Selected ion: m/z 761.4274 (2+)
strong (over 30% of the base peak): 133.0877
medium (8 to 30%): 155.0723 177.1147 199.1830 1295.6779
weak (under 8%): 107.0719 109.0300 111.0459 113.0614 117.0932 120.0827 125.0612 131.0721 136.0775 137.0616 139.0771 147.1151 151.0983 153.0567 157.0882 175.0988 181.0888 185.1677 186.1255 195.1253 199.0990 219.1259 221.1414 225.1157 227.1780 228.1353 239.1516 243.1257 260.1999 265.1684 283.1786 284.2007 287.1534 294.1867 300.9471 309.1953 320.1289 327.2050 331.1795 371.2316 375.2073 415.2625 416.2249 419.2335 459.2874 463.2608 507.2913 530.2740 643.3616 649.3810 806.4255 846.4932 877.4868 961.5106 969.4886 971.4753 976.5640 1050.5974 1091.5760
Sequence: IIGFDVDLANAVFK
How sure: very likely
Formula: C72H112N16O20
Calculated mass: 1520.8239 Da
Mass error: +10.7 ppm
Share of listed intensity explained: 15%
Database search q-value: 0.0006
Measured neutral mass: 1520.840 Da
Assignments:
147.1151	y1+
294.1867	y2+
649.3810	y6+
877.4868	y8+
976.5640	y9+
1091.5760	y10+
1295.6779	y12+
227.1780	b2+
284.2007	b3+
199.1830	a2+
120.0827	immonium F

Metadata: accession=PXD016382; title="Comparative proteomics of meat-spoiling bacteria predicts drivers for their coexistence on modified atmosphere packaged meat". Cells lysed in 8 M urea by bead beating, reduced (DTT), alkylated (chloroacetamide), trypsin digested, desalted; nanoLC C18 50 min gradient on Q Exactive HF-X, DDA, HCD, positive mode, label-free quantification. Experimental condition: material: bacterial cells; medium: meat simulation medium; time: exponential growth phase. The protein sample was treated with trypsin for digestion. These are HCD spectra acquired on Q Exactive HF-X.